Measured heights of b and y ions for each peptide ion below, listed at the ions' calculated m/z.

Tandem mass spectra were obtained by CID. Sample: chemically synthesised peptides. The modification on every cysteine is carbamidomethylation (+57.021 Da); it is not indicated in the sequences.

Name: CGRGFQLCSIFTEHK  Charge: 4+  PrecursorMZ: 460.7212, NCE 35
142.589	7	y2++
147.113	18	y1
172.092	2	y4+++
207.111	2	y3++
216.095	6	b4++
218.059	5	b2
221.115	9	y5+++
257.635	30	y4++
258.810	9	y6+++
284.172	57	y2
289.629	50	b5++
331.169	327	y5++
341.164	65	y8+++
353.658	116	b6++
374.160	17	b3
378.859	383	y9+++
387.711	73	y6++
410.200	191	b7++
413.214	74	y3
421.545	26	y10+++
431.182	90	b4
431.227	90	y7++
470.568	41	y11+++
489.575	50	y12+++
490.215	131	b8++
511.242	386	y8++
514.262	435	y4
533.732	383	b9++
565.257	100	b14+++
567.784	372	y9++
578.250	96	b5
590.273	165	b10++
631.814	87	y10++
661.330	999	y5
705.348	8	y11++
706.309	80	b6
714.332	2	b12++
774.414	40	y6
778.853	9	b13++
811.909	1	y13++
819.393	40	b7
840.420	4	y14++
847.382	2	b14++
861.446	47	y7
979.424	3	b8
1021.477	3	y8
1066.456	10	b9
1179.540	1	b10
1326.608	1	b11

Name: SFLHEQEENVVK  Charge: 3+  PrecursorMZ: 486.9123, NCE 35
147.113	16	y1
173.128	4	y3++
230.150	4	y4++
235.108	135	b2
243.129	6	b4++
246.181	16	y2
307.650	5	b5++
345.250	13	y3
348.192	14	b3
359.193	13	y6++
371.680	30	b6++
423.222	16	y7++
436.201	40	b7++
459.293	80	y4
500.722	9	b8++
556.273	85	y9++
557.744	19	b9++
588.335	62	y5
607.278	52	b10++
612.815	999	y10++
656.812	27	b11++
686.349	77	y11++
717.378	41	y6
742.352	16	b6
845.436	7	y7
871.394	6	b7
974.479	19	y8
1000.437	2	b8
1114.480	2	b9
1213.548	2	b10

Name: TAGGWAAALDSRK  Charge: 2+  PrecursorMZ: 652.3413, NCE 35
230.114	20	b3
287.135	37	b4
303.214	38	y2
345.201	17	y6++
390.246	747	y3
416.238	93	y8++
473.214	133	b5
505.273	365	y4
509.277	144	y9++
537.788	148	y10++
544.251	239	b6
566.299	999	y11++
579.289	139	b12++
615.289	160	b7
618.357	434	y5
686.326	105	b8
689.394	590	y6
760.431	834	y7
799.410	106	b9
831.468	994	y8
914.437	238	b10
1001.469	39	b11
1017.548	134	y9
1074.569	58	y10
1131.591	126	y11
1157.570	107	b12

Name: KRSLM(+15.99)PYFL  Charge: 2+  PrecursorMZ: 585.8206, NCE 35
243.163	1	b4++
279.170	137	y2
285.203	19	b2
316.681	4	b5++
365.207	6	b6++
372.235	6	b3
442.234	7	y3
446.739	350	b7++
485.319	31	b4
520.273	999	b8++
521.773	15	y8++
539.286	318	y4
632.355	478	b5
686.322	18	y5
729.408	14	b6
799.406	2	y6
886.438	6	y7
892.471	180	b7
1039.539	12	b8
1042.539	28	y8

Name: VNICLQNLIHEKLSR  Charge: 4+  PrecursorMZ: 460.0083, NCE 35
131.579	1	y2++
168.448	2	y4+++
175.119	17	y1
188.121	3	y3++
211.462	4	y5+++
214.119	296	b2
252.169	8	y4++
257.149	11	y6+++
262.151	14	y2
294.843	19	y7+++
316.690	15	y5++
327.203	107	b3
332.538	1	y8+++
375.235	36	y3
385.219	113	y6++
413.239	170	y10+++
441.761	607	y7++
450.933	379	y11+++
487.233	200	b4
488.266	56	b12+++
498.303	264	y8++
503.330	29	y4
504.277	591	y12+++
554.971	12	b14+++
555.325	999	y9++
579.986	4	y14+++
600.317	138	b5
603.327	18	b10++
619.354	288	y10++
632.373	20	y5
667.848	34	b11++
675.896	149	y11++
728.376	35	b6
731.895	11	b12++
755.912	189	y12++
769.432	13	y6
788.437	2	b13++
812.454	1	y13++
831.953	1	b14++
842.419	84	b7
869.475	1	y14++
882.516	2	y7
955.503	3	b8
1068.587	1	b9

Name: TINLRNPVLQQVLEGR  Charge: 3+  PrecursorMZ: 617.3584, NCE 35
175.119	1	y1
215.139	54	b2
232.140	105	y2
299.687	6	b5++
329.182	17	b3
351.201	16	y6++
356.709	22	b6++
361.183	207	y3
405.235	32	b7++
415.230	57	y7++
442.266	48	b4
454.769	317	b8++
471.772	196	y8++
474.267	633	y4
511.311	197	b9++
521.306	40	y9++
569.833	80	y10++
573.336	245	y5
575.341	310	b10++
598.367	73	b5
626.854	51	y11++
639.370	374	b11++
688.904	999	b12++
701.394	203	y6
704.905	52	y12++
712.410	77	b6
745.446	306	b13++
761.447	60	y13++
809.967	371	b14++
818.468	789	y14++
829.453	228	y7
838.478	26	b15++
875.010	4	y15++
908.531	131	b8
942.537	275	y8
1021.615	76	b9
1041.605	6	y9
1138.658	6	y10
1149.674	28	b10
1252.701	2	y11
1277.732	1	b11

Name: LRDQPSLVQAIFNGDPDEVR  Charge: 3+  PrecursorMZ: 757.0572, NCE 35
270.192	10	b2
274.187	56	y2
308.158	17	y5++
349.185	4	b6++
385.219	13	b3
394.183	2	y7++
403.230	25	y3
405.727	19	b7++
451.204	34	y8++
455.261	82	b8++
513.278	59	b4
518.257	23	y4
519.291	117	b9++
524.738	146	y9++
554.809	755	b10++
581.280	56	y10++
610.331	14	b5
611.351	999	b11++
615.310	455	y5
680.828	101	y12++
684.885	489	b12++
697.363	57	b6
730.337	264	y6
730.362	264	y13++
741.907	436	b13++
770.418	148	b14++
786.904	12	y14++
787.358	538	y7
810.447	88	b7
827.931	665	b15++
830.420	31	y15++
878.947	33	y16++
901.401	421	y8
909.515	96	b8
933.971	63	b17++
942.976	9	y17++
998.492	232	b18++
1000.490	19	y18++
1037.574	102	b9
1048.469	751	y9
1108.611	117	b10
1161.553	84	y10
1221.695	72	b11
1232.591	55	y11
1360.649	9	y12
1368.763	15	b12
1482.806	5	b13
1654.855	5	b15

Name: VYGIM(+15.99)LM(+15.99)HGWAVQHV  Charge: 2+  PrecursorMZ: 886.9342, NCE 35
255.145	101	y2
263.139	10	b2
320.160	55	b3
383.204	110	y3
398.709	9	y7++
433.245	49	b4
467.238	54	y8++
482.272	190	y4
489.233	29	b8++
517.744	14	b9++
553.309	229	y5
580.280	77	b5
597.298	58	y10++
646.302	93	b11++
693.364	89	b6
727.358	156	y12++
739.389	139	y6
755.868	379	y13++
759.865	81	b13++
796.410	762	y7
828.395	999	b14++
837.400	449	y14++
840.399	188	b7
933.469	285	y8
977.458	179	b8
1034.480	72	b9
1080.504	117	y9
1193.588	172	y10
1220.559	213	b10
1291.596	290	b11
1340.624	136	y11
1390.665	505	b12
1510.729	11	y13
1518.723	506	b13
1655.782	4	b14

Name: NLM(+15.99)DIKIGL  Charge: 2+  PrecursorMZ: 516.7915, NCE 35
189.123	120	y2
228.134	247	b2
272.197	8	y5++
302.207	149	y3
366.191	13	b6++
375.170	126	b3
403.228	189	y7++
422.733	11	b7++
430.302	519	y4
451.244	138	b8++
459.770	317	y8++
490.197	123	b4
543.386	146	y5
603.281	424	b5
658.413	446	y6
731.376	88	b6
805.449	999	y7
844.460	277	b7
901.481	109	b8
918.533	7	y8

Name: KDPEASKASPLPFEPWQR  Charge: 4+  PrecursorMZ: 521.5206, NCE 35
152.092	1	y2++
171.095	7	b3++
175.119	23	y1
235.616	5	b4++
244.129	20	b2
245.132	22	y3++
271.134	3	b5++
276.480	11	b8+++
293.658	423	y4++
303.178	33	y2
305.491	5	b9+++
314.650	7	b6++
337.842	9	b10+++
341.182	11	b3
358.180	51	y5++
375.536	52	b11+++
407.887	213	b12+++
414.217	20	b8++
431.714	11	y6++
456.910	141	b13+++
457.733	107	b9++
470.225	21	b4
480.240	282	y7++
489.257	74	y3
499.924	223	b14+++
506.259	81	b10++
532.275	9	b15+++
538.619	7	y14+++
541.262	21	b5
562.801	999	b11++
581.634	7	y15+++
585.309	34	y9++
586.310	559	y4
594.302	11	b16+++
611.327	94	b12++
613.984	7	y16+++
628.294	28	b6
652.327	30	y17+++
684.862	186	b13++
715.352	96	y5
728.391	4	y12++
749.383	427	b14++
756.389	4	b7
807.425	5	y14++
827.426	1	b8
862.421	38	y6
890.949	4	b16++
914.458	6	b9
920.473	1	y16++
954.978	1	b17++
959.473	27	y7
1072.557	1	y8
1169.610	1	y9
1256.642	1	y10

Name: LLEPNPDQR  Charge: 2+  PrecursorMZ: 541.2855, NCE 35
175.119	9	y1
227.175	252	b2
258.132	2	y4++
303.178	111	y2
315.154	24	y5++
356.218	237	b3
363.680	144	y6++
418.204	7	y3
428.201	168	y7++
453.271	4	b4
484.743	14	y8++
515.257	120	y4
567.314	24	b5
629.300	19	y5
664.366	4	b6
726.353	999	y6
779.393	82	b7
855.396	228	y7
907.452	4	b8
968.480	4	y8

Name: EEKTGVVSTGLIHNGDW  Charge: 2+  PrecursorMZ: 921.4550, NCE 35
259.092	3	b2
320.124	12	y2
377.146	6	y3
387.187	28	b3
456.222	19	y8++
466.240	3	b9++
488.235	62	b4
491.188	32	y4
545.257	25	b5
551.293	19	b11++
599.796	36	y11++
628.247	484	y5
644.325	138	b6
649.330	7	y12++
676.364	45	b13++
677.841	15	y13++
728.365	57	y14++
733.386	222	b14++
741.331	160	y6
743.393	214	b7
792.412	396	y15++
819.410	999	b16++
830.425	104	b8
854.416	238	y7
856.934	144	y16++
911.437	86	y8
931.473	24	b9
988.495	63	b10
1012.485	214	y9
1099.517	597	y10
1101.579	107	b11
1198.585	533	y11
1214.663	216	b12
1297.654	80	y12
1351.722	133	b13
1354.675	115	y13
1455.723	210	y14
1465.765	7	b14
1522.786	15	b15
1583.818	13	y15
1637.813	11	b16

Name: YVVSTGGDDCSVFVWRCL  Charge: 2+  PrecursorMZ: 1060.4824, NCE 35
362.207	25	b3
448.234	253	y3
449.239	52	b4
550.287	20	b5
607.309	16	b6
634.313	999	y4
664.330	8	b7
671.308	8	y10++
733.381	413	y5
757.332	13	y12++
779.357	55	b8
785.842	25	y13++
836.366	46	y14++
879.882	216	y15++
880.450	987	y6
894.384	77	b9
914.920	43	b16++
929.417	398	y16++
978.951	30	y17++
979.518	114	y7
994.935	98	b17++
1054.415	2	b10
1066.550	82	y8
1141.447	45	b11
1226.581	145	y9
1240.515	179	b12
1341.608	126	y10
1387.583	125	b13
1456.635	61	y11
1486.652	294	b14
1513.656	124	y12
1570.678	262	y13
1671.725	105	y14
1672.731	152	b15
1758.757	122	y15
1828.832	57	b16
1857.826	25	y16

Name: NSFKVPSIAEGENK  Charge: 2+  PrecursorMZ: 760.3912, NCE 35
261.156	29	y2
349.151	96	b3
390.198	9	y3
424.211	2	y8++
437.245	6	b8++
447.220	58	y4
477.246	68	b4
522.272	4	y10++
537.285	3	b10++
576.262	397	y5
576.314	397	b5
586.320	26	y11++
630.317	11	b12++
647.299	69	y6
659.854	80	y12++
673.367	9	b6
703.370	34	y13++
847.416	28	y8
873.483	30	b8
944.468	999	y9
944.520	999	b9
1043.537	231	y10
1073.563	53	b10
1130.584	7	b11
1171.632	108	y11
1259.627	40	b12
1318.700	7	y12
1373.670	17	b13